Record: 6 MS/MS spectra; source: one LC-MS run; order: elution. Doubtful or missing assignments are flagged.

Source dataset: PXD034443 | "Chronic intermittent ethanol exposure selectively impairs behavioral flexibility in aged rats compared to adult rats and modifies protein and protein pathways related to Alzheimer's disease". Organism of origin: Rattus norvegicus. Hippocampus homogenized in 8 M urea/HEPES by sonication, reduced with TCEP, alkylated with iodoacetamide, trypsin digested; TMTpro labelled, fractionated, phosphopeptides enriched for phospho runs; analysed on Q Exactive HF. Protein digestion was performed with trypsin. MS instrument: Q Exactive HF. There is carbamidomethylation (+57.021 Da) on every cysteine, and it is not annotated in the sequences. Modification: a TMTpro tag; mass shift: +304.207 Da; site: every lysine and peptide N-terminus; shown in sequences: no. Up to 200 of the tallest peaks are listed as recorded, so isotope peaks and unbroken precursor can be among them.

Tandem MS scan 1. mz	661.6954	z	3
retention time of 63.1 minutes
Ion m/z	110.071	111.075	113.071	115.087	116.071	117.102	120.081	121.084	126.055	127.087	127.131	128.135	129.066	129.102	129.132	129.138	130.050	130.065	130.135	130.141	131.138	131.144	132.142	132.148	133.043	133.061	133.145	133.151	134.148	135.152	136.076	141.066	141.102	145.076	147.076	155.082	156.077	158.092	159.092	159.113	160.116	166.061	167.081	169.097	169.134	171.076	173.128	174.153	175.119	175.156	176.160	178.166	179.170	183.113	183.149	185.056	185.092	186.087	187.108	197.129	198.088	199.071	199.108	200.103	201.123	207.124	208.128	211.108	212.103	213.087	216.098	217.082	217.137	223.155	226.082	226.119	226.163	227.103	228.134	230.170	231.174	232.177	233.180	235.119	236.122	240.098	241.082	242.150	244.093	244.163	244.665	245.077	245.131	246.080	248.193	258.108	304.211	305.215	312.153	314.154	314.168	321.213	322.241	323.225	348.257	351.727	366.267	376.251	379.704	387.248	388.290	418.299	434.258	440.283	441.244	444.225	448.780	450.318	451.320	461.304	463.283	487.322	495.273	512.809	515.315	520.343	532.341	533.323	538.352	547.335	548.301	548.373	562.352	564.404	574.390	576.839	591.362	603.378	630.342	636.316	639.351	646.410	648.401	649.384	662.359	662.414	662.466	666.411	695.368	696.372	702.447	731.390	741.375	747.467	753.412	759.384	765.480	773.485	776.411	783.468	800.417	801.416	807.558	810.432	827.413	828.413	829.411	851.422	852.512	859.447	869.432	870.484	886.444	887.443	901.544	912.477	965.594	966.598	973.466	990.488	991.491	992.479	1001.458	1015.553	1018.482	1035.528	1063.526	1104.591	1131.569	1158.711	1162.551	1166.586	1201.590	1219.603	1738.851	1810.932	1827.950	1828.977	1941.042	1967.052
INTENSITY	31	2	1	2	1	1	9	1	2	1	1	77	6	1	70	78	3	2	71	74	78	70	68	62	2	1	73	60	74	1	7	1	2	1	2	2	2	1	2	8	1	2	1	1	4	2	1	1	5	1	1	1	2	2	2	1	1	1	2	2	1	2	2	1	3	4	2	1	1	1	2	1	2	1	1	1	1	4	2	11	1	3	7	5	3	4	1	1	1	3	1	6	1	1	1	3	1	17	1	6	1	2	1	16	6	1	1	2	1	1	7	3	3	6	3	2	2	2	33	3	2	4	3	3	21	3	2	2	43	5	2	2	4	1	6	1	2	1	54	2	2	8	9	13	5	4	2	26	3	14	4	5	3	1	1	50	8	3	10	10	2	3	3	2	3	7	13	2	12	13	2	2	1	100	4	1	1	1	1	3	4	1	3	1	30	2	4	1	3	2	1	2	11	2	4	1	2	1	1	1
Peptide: EVD[Dehydrated]EQMLSVQSK, probability 0.75; alternatively E[Dehydrated]VDEQMLSVQSK, probability 0.10
The site of the modification is ambiguous.
Measured neutral mass: 1982.064 Da
Assignments (top candidate):
* 451.320 = y(1)+
* 226.163 = y(1)++
* 538.352 = y(2)+
* 666.411 = y(3)+
* 765.480 = y(4)+
* 852.512 = y(5)+
* 965.594 = y(6)+
* 434.258 = b(1)+
* 533.323 = b(2)+
* 630.342 = b(3)+
* 759.384 = b(4)+
* 887.443 = b(5)+
* 1018.482 = b(6)+
* 1131.569 = b(7)+
* 520.343 = y(2)-H2O+
* 648.401 = y(3)-H2O+
* 649.384 = y(3)-NH3+
* 747.467 = y(4)-H2O+
* 515.315 = b(2)-H2O+
* 741.375 = b(4)-H2O+
* 869.432 = b(5)-H2O+
* 1001.458 = b(6)-NH3+
* 731.390 = a(4)+
* 859.447 = a(5)+
* 990.488 = a(6)+
* 159.113 = int SV-CO
* 169.097 = int SV-H2O
* 173.128 = int LS-CO
* 183.113 = int LS-H2O
* 187.108 = int SV
* 198.088 = int QS-H2O
* 201.123 = int LS
* 216.098 = int QS
* 217.137 = int ML-CO
* 228.134 = int VQ
* 240.098 = int EQ-H2O
* 245.131 = int ML
* 258.108 = int EQ
* 305.215 = cleaved tag
* 127.131 = reporter
* 128.135 = reporter
* 129.132 = reporter
* 129.138 = reporter
* 130.135 = reporter
* 130.141 = reporter
* 131.138 = reporter
* 131.144 = reporter
* 132.142 = reporter
* 132.148 = reporter
* 133.145 = reporter
* 133.151 = reporter
* 134.148 = reporter
* 135.152 = reporter
* 160.116 = int SV-CO M+1
* 991.491 = a(6)+ M+1

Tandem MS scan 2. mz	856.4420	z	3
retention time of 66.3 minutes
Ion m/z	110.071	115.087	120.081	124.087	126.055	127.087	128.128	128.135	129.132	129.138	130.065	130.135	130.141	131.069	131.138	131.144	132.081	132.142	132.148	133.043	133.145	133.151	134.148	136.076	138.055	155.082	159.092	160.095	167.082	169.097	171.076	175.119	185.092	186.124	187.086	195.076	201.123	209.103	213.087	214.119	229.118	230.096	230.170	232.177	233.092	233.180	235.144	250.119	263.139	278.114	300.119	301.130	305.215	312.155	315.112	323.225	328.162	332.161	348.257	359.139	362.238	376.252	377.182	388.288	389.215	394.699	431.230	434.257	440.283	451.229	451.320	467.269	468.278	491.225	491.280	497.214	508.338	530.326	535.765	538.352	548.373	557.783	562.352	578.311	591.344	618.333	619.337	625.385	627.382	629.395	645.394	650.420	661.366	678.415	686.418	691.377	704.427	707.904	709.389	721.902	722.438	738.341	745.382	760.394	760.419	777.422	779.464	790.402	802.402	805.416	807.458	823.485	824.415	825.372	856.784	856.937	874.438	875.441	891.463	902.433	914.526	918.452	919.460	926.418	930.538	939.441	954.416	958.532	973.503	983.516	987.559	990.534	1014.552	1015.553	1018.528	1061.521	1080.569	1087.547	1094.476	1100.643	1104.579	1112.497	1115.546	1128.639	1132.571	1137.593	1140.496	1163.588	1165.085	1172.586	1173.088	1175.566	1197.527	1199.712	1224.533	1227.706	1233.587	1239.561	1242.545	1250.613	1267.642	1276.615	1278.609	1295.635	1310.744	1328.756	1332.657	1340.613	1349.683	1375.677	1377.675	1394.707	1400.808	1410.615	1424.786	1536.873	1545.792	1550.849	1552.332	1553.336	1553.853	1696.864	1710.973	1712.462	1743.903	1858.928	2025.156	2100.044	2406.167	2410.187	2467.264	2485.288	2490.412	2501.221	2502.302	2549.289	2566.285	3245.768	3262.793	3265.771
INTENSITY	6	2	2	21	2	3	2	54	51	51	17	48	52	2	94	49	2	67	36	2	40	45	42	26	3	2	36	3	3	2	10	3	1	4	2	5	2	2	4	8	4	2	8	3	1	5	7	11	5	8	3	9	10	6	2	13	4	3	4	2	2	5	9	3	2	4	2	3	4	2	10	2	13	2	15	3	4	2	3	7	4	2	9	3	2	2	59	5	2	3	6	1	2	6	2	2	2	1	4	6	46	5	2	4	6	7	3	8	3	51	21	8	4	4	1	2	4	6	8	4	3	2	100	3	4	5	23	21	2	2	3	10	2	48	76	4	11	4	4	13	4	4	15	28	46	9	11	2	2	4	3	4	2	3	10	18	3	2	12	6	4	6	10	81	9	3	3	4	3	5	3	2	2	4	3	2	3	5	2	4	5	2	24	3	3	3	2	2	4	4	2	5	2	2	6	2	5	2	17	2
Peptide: YPIEHGIITNWDDM[Oxidation]E[Dehydrated]K, probability 0.35
Measured neutral mass: 2566.304 Da
Assignments:
* 451.320 = y(1)+
* 562.352 = y(2)+
* 709.389 = y(3)+
* 824.415 = y(4)+
* 939.441 = y(5)+
* 1239.561 = y(7)+
* 1340.613 = y(8)+
* 2100.044 = y(15)+
* 468.278 = b(1)+
* 678.415 = b(3)+
* 807.458 = b(4)+
* 1227.706 = b(8)+
* 1328.756 = b(9)+
* 721.902 = b(10)++
* 1743.903 = b(12)+
* 1858.928 = b(13)+
* 645.394 = y(3)-CH4SO+
* 691.377 = y(3)-H2O+
* 760.419 = y(4)-CH4SO+
* 875.441 = y(5)-CH4SO+
* 1061.521 = y(6)-CH4SO+
* 1175.566 = y(7)-CH4SO+
* 1276.615 = y(8)-CH4SO+
* 1696.864 = y(12)-CH4SO+
* 1310.744 = b(9)-H2O+
* 1424.786 = b(10)-H2O+
* 440.283 = a(1)+
* 650.420 = a(3)+
* 779.464 = a(4)+
* 1199.712 = a(8)+
* 110.071 = Imm-H
* 136.076 = Imm-Y
* 159.092 = Imm-W
* 305.215 = cleaved tag
* 128.128 = reporter
* 128.135 = reporter
* 129.132 = reporter
* 129.138 = reporter
* 130.135 = reporter
* 130.141 = reporter
* 131.138 = reporter
* 131.144 = reporter
* 132.142 = reporter
* 132.148 = reporter
* 133.145 = reporter
* 133.151 = reporter
* 134.148 = reporter
* 160.095 = Imm-W M+1

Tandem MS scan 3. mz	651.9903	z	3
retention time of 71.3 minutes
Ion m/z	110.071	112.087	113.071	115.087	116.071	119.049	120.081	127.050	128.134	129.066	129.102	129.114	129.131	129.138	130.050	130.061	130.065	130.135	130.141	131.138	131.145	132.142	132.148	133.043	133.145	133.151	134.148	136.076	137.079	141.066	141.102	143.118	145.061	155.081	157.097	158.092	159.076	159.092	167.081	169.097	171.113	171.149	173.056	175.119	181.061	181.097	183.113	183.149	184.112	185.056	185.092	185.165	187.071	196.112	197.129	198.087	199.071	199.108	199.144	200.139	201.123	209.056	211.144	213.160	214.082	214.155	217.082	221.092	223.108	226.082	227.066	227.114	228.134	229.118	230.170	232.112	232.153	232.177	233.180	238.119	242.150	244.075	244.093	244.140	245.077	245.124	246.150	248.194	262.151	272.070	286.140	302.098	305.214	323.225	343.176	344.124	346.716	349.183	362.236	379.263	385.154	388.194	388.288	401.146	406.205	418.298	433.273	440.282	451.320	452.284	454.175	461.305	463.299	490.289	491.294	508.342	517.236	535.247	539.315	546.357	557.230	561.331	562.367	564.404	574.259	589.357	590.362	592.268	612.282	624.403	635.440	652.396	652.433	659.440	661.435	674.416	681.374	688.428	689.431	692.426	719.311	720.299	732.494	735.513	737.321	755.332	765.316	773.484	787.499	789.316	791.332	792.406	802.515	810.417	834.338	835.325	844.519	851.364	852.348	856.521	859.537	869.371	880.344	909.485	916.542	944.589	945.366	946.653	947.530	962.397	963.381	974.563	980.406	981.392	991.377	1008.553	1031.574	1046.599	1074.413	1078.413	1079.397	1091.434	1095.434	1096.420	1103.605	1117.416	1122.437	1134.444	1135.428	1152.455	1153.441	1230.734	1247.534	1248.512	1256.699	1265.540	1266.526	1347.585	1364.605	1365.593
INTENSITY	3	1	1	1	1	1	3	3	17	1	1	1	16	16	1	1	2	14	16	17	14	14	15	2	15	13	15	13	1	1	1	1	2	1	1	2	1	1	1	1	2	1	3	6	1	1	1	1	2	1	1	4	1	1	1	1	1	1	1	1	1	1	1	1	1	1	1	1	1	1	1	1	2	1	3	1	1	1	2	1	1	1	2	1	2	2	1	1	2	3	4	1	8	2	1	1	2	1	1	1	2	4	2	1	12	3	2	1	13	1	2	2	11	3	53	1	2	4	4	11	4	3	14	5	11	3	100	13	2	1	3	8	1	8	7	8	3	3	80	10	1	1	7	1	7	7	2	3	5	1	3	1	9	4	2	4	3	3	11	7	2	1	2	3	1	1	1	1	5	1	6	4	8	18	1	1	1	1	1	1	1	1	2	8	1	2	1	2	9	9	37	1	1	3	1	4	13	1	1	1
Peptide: none found
Measured neutral mass: 1952.949 Da

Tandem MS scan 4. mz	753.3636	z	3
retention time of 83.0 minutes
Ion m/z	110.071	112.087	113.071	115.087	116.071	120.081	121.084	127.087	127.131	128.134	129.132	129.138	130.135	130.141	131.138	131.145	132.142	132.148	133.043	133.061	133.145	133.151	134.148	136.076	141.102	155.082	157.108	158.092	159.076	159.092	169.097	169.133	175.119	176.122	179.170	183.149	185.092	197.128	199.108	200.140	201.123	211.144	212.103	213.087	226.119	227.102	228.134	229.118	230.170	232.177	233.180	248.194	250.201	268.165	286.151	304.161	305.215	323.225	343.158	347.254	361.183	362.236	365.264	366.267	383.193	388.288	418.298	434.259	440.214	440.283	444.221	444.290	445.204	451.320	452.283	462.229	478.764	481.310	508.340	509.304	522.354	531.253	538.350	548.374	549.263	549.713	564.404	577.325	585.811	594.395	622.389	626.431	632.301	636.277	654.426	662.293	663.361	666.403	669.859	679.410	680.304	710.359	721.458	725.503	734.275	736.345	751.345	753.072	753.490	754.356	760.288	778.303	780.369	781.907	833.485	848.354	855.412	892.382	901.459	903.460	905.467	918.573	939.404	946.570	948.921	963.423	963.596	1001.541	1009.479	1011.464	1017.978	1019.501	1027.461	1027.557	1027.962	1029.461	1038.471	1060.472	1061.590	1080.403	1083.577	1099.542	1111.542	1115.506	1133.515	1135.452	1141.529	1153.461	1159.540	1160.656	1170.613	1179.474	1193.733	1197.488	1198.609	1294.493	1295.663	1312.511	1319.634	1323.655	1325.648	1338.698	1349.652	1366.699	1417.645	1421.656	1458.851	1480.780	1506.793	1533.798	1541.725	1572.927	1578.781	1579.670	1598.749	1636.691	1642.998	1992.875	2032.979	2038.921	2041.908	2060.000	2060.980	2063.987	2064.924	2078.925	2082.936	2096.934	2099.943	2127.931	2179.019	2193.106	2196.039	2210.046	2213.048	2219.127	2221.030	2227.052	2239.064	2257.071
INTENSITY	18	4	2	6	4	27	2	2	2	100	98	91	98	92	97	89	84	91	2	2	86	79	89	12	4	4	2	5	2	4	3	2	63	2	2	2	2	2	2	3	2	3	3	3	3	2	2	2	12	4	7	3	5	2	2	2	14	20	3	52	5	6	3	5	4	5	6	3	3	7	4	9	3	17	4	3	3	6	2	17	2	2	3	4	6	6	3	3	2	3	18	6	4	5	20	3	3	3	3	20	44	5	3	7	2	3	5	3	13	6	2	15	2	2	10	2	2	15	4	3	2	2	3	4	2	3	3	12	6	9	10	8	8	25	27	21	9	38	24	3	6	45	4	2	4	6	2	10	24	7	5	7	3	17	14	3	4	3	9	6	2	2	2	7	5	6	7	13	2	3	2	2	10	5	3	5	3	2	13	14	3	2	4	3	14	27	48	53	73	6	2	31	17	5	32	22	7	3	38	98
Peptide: GFIGPGIDVPAPDMSTGER with a calcium ion in place of two protons (+37.947 Da) (unlocalised), probability 0.90
Measured neutral mass: 2257.069 Da
Assignments:
* 175.119 = y(1)+
* 304.161 = y(2)+
* 361.183 = y(3)+
* 462.229 = y(4)+
* 549.263 = y(5)+
* 680.304 = y(6)+
* 892.382 = y(8)+
* 963.423 = y(9)+
* 1060.472 = y(10)+
* 1159.540 = y(11)+
* 1312.511 = y(12)+
* 1579.670 = y(15)+
* 1636.691 = y(16)+
* 948.921 = y(18)++
* 362.236 = b(1)+
* 509.304 = b(2)+
* 622.389 = b(3)+
* 679.410 = b(4)+
* 833.485 = b(6)+
* 946.570 = b(7)+
* 1099.542 = b(8)+
* 1198.609 = b(9)+
* 1295.663 = b(10)+
* 1366.699 = b(11)+
* 1578.781 = b(13)+
* 157.108 = y(1)-H2O+
* 158.092 = y(1)-NH3+
* 286.151 = y(2)-H2O+
* 444.221 = y(4)-H2O+
* 445.204 = y(4)-NH3+
* 531.253 = y(5)-H2O+
* 662.293 = y(6)-H2O+
* 778.303 = y(7)-NH3+
* 1141.529 = y(11)-H2O+
* 1294.493 = y(12)-H2O+
* 481.310 = a(2)+
* 594.395 = a(3)+
* 918.573 = a(7)+
* 1170.613 = a(9)+
* 1338.698 = a(11)+
* 212.103 = int GPG
* 268.165 = int IGP
* 112.087 = Imm-R-NH3
* 120.081 = Imm-F
* 305.215 = cleaved tag
* 127.131 = reporter
* 128.134 = reporter
* 129.132 = reporter
* 129.138 = reporter
* 130.135 = reporter
* 130.141 = reporter
* 131.138 = reporter
* 131.145 = reporter
* 132.142 = reporter
* 132.148 = reporter
* 133.145 = reporter
* 133.151 = reporter
* 134.148 = reporter
* 121.084 = Imm-F M+1
* 176.122 = y(1)+ M+1

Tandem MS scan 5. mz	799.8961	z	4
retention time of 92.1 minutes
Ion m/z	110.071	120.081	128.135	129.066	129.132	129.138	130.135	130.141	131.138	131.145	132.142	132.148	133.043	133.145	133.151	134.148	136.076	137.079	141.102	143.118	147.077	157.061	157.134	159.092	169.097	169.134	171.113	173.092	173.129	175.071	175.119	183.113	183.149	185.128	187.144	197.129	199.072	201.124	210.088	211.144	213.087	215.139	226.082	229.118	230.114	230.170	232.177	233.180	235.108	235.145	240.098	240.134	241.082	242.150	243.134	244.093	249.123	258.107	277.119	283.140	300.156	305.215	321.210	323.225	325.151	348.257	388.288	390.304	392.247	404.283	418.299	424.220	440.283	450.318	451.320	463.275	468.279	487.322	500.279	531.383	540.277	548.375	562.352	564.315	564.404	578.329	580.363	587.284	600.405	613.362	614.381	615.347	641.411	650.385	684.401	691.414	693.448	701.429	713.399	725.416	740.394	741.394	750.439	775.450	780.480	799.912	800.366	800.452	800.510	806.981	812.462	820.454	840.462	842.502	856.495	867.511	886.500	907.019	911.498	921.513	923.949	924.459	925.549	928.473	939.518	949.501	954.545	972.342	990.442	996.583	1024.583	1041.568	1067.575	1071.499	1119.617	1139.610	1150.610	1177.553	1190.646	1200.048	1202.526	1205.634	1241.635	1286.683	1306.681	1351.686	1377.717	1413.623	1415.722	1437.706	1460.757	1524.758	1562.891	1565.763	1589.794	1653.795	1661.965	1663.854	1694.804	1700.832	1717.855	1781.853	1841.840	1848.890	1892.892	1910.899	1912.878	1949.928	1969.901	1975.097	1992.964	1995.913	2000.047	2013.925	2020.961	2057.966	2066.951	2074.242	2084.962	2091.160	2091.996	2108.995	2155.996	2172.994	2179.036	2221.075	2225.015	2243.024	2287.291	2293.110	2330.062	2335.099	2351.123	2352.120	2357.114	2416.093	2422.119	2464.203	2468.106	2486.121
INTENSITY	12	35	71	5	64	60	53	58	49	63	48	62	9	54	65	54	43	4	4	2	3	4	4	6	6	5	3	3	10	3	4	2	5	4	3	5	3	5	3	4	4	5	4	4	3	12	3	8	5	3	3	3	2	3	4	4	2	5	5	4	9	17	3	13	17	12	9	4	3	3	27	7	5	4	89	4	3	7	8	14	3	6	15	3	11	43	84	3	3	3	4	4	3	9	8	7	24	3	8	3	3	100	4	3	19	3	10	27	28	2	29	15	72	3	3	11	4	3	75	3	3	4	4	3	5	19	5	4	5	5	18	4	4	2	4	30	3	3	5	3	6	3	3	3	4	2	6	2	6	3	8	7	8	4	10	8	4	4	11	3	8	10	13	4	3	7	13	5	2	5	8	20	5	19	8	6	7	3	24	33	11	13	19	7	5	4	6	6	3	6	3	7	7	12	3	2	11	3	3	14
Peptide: LCYVALDFEQEM[Oxidation]ATAASSSSLEK and a sodium ion in place of a proton (+21.982 Da), position not fixed by the fragments, probability 0.90
Measured neutral mass: 3195.555 Da
Assignments:
* 451.320 = y(1)+
* 580.363 = y(2)+
* 693.448 = y(3)+
* 780.480 = y(4)+
* 867.511 = y(5)+
* 954.545 = y(6)+
* 1041.568 = y(7)+
* 1653.795 = y(13)+
* 1781.853 = y(14)+
* 1910.899 = y(15)+
* 2057.966 = y(16)+
* 2172.994 = y(17)+
* 2357.114 = y(19)+
* 418.299 = b(1)+
* 578.329 = b(2)+
* 741.394 = b(3)+
* 840.462 = b(4)+
* 911.498 = b(5)+
* 1024.583 = b(6)+
* 1139.610 = b(7)+
* 1286.683 = b(8)+
* 1415.722 = b(9)+
* 1694.804 = b(11)+
* 1841.840 = b(12)+
* 1912.878 = b(13)+
* 2013.925 = b(14)+
* 2084.962 = b(15)+
* 2155.996 = b(16)+
* 2243.024 = b(17)+
* 2330.062 = b(18)+
* 562.352 = y(2)-H2O+
* 1589.794 = y(13)-CH4SO+
* 1717.855 = y(14)-CH4SO+
* 1892.892 = y(15)-H2O+
* 2108.995 = y(17)-CH4SO+
* 2293.110 = y(19)-CH4SO+
* 1848.890 = b(13)-CH4SO+
* 1949.928 = b(14)-CH4SO+
* 1995.913 = b(14)-H2O+
* 2020.961 = b(15)-CH4SO+
* 2066.951 = b(15)-H2O+
* 2091.996 = b(16)-CH4SO+
* 2179.036 = b(17)-CH4SO+
* 2225.015 = b(17)-H2O+
* 2486.121 = b(20)-H2O+
* 390.304 = a(1)+
* 713.399 = a(3)+
* 812.462 = a(4)+
* 996.583 = a(6)+
* 143.118 = int VA-CO
* 147.077 = int SS-CO
* 157.061 = int SS-H2O
* 157.134 = int AL-CO
* 171.113 = int VA
* 173.092 = int AT
* 173.129 = int SL-CO
* 175.071 = int SS
* 183.113 = int SL-H2O
* 185.128 = int AL
* 201.124 = int SL
* 215.139 = int LE-CO
* 229.118 = int LD
* 230.114 = int AAS
* 240.098 = int EQ-H2O
* 243.134 = int LE
* 249.123 = int FE-CO
* 258.107 = int EQ
* 277.119 = int FE
* 300.156 = int ALD
* 120.081 = Imm-F
* 133.043 = Imm-C(cam)
* 136.076 = Imm-Y
* 305.215 = cleaved tag
* 128.135 = reporter
* 129.132 = reporter
* 129.138 = reporter
* 130.135 = reporter
* 130.141 = reporter
* 131.138 = reporter
* 131.145 = reporter
* 132.142 = reporter
* 132.148 = reporter
* 133.145 = reporter
* 133.151 = reporter
* 134.148 = reporter
* 137.079 = Imm-Y M+1

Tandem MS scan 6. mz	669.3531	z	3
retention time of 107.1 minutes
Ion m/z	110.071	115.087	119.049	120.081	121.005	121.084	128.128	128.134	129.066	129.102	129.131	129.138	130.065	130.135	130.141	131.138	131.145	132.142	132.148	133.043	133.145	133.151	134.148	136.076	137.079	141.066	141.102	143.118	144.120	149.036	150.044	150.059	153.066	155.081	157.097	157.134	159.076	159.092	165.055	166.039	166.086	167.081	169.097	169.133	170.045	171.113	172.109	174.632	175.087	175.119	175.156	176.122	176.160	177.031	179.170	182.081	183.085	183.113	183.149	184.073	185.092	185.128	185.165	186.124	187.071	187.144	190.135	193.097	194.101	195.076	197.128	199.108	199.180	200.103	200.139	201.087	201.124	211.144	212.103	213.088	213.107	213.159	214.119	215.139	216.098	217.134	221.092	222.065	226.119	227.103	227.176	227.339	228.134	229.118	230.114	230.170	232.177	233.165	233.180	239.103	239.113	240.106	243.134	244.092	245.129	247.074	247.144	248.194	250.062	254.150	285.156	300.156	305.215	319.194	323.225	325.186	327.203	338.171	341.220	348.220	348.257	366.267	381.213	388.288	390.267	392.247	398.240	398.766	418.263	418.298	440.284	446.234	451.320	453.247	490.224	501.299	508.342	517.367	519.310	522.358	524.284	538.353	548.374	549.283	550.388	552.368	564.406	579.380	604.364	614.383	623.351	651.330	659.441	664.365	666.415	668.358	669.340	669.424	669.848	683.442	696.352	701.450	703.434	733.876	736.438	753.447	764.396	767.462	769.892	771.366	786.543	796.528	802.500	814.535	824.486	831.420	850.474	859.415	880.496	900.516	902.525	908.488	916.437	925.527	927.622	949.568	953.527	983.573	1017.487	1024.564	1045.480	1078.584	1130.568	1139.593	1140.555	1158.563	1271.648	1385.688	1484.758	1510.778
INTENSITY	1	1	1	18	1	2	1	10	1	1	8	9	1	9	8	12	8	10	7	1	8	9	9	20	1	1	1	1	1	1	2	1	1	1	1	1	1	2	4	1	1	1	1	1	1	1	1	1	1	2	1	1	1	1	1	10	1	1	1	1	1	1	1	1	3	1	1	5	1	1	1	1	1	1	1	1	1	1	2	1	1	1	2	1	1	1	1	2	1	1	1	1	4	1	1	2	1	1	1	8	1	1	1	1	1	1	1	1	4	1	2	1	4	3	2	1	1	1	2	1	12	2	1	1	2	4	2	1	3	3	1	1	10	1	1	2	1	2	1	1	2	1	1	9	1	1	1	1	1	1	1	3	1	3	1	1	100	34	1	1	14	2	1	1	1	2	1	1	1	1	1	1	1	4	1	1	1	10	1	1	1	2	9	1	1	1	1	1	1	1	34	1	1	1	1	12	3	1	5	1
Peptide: EDFYGEILNVAIVGY, probability 0.99
Molecular formula: C88[13C]7H141N17[15N]2O28
Measured neutral mass: 2005.037 Da
Assignments:
* 182.081 = y(1)+
* 239.103 = y(2)+
* 338.171 = y(3)+
* 549.283 = b(2)+
* 696.352 = b(3)+
* 859.415 = b(4)+
* 916.437 = b(5)+
* 1045.480 = b(6)+
* 1158.563 = b(7)+
* 1271.648 = b(8)+
* 1385.688 = b(9)+
* 1484.758 = b(10)+
* 221.092 = y(2)-H2O+
* 1140.555 = b(7)-H2O+
* 831.420 = a(4)+
* 1017.487 = a(6)+
* 1130.568 = a(7)+
* 129.102 = int VG-CO
* 143.118 = int VA-CO
* 157.097 = int VG
* 157.134 = int AI-CO
* 159.076 = int GE-CO
* 171.113 = int VA
* 185.128 = int AI
* 185.165 = int IV-CO
* 186.124 = int NV-CO
* 187.071 = int GE
* 199.180 = int IL-CO
* 200.139 = int LN-CO
* 213.159 = int IV
* 214.119 = int NV
* 215.139 = int EI-CO
* 227.176 = int IL
* 228.134 = int LN
* 243.134 = int EI
* 285.156 = int NVA
* 300.156 = int GEI
* 327.203 = int LNV
* 341.220 = int ILN
* 398.240 = int LNVA
* 440.284 = int ILNV
* 120.081 = Imm-F
* 136.076 = Imm-Y
* 305.215 = cleaved tag
* 128.128 = reporter
* 128.134 = reporter
* 129.131 = reporter
* 129.138 = reporter
* 130.135 = reporter
* 130.141 = reporter
* 131.138 = reporter
* 131.145 = reporter
* 132.142 = reporter
* 132.148 = reporter
* 133.145 = reporter
* 133.151 = reporter
* 134.148 = reporter
* 121.084 = Imm-F M+1
* 137.079 = Imm-Y M+1
* 183.085 = y(1)+ M+1
* 240.106 = y(2)+ M+1